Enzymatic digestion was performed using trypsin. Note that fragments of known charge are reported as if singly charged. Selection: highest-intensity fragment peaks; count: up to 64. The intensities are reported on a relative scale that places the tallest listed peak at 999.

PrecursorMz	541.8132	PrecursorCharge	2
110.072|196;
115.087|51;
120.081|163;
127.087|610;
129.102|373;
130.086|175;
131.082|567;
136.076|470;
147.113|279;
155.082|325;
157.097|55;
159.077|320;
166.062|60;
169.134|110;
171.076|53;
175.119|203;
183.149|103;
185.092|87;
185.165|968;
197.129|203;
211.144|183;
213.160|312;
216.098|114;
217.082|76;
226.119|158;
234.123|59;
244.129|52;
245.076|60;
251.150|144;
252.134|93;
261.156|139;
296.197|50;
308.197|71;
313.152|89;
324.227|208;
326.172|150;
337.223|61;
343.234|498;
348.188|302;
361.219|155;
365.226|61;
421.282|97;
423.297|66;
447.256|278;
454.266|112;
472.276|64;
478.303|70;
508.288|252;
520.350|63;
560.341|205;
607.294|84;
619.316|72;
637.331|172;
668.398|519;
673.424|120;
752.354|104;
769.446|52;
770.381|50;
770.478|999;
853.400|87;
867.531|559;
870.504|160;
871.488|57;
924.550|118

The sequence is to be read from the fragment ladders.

The precursor is at m/z 541.8132, its charge is 2+, and its neutral mass is 1081.612 Da.

y ladder from the C-terminus, baseline water + proton = 19.018:
y1 147.113: +128.095 = K
y2 261.156: +114.043 = N
y3 348.188: +87.032 = S
y4 447.256: +99.068 = V
y5 560.341: +113.085 = L/I
y6 673.424: +113.083 = L/I
y7 770.478: +97.054 = P
y8 867.531: +97.053 = P
y9 924.550: +57.019 = G
Final y -> MH+: 158.07 = possibly A + S, or G + T

b ladder, starting at 1.007 for a proton, read from the N-terminus:
b2 159.077: +158.070 = possibly A + S, or G + T
b3 216.098: +57.021 = G
b4 313.152: +97.054 = P

These singly charged ions give only part of the sequence: <158.070>GPPLLVSNK. L stands for leucine or isoleucine, which have the same mass.

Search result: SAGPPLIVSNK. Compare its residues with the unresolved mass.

SA accounts for the 158.070 gap (calc. 158.069).
The peptide's calculated mass is 1081.613 Da.

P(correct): 99%
Fragment assignments: [(147.11, "y1+"), (261.16, "y2+"), (348.19, "y3+"), (447.26, "y4+"), (560.34, "y5+"), (673.42, "y6+"), (770.48, "y7+"), (867.53, "y8+"), (924.55, "y9+"), (159.08, "b2+"), (216.10, "b3+"), (313.15, "b4+"), (129.10, "y1-H2O+"), (130.09, "y1-NH3+"), (244.13, "y2-NH3+"), (454.27, "y9-NH3++"), (131.08, "a2+"), (226.12, "int AGP"), (252.13, "int GPP"), (308.20, "int PPL"), (324.23, "int PLI"), (421.28, "int PPLI"), (423.30, "int PLIV"), (520.35, "int PPLIV")]